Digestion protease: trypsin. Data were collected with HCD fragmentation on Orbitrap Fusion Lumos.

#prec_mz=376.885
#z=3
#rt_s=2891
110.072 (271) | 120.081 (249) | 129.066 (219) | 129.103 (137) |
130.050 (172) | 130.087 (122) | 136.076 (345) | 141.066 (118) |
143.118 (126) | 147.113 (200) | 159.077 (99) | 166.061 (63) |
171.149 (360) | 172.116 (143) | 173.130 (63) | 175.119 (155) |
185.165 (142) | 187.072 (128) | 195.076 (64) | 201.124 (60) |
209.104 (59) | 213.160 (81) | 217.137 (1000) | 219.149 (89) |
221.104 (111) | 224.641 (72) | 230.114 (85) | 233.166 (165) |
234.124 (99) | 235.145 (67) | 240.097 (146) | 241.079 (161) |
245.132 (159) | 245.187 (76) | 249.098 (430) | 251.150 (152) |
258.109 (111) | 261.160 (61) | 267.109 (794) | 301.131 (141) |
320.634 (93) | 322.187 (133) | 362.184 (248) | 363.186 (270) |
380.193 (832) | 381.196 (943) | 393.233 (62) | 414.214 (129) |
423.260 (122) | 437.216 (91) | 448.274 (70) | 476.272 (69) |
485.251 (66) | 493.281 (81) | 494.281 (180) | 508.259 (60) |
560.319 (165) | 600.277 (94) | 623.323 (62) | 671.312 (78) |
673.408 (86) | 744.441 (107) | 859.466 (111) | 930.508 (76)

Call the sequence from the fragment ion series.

The precursor m/z of 376.885 at charge 3+ translates to a neutral mass of 1127.633 Da.

y ladder as read from the C-terminus, with water plus a proton (19.018) as the base:
y1 147.113: +128.095 = K
y3 423.260: +276.147 = a gap that may be L/I + Y (this step gives no order)
y4 560.319: +137.059 = H
y5 673.408: +113.089 = L/I
y6 744.441: +71.033 = A
y7 859.466: +115.025 = D
y8 930.508: +71.042 = A
From the final y ion to the whole peptide (MH+): 198.13 = maybe V + V

These singly charged ions give only part of the sequence: [198.13]ADALH[276.147]K. L = Leu or Ile.

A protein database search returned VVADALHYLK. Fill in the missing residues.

198.13: VV, 198.137 by calculation
276.147: YL, 276.147 by calculation
Total: 1127.634 Da calculated, 1127.633 Da from the precursor.

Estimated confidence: 0.99
Peak assignments: {"171.15": "a2", "136.08": "immonium Y", "110.07": "immonium H", "147.11": "y1", "560.32": "y4", "129.10": "y1-H2O", "423.26": "y3", "130.09": "y1-NH3", "859.47": "y7", "744.44": "y6", "673.41": "y5", "930.51": "y8"}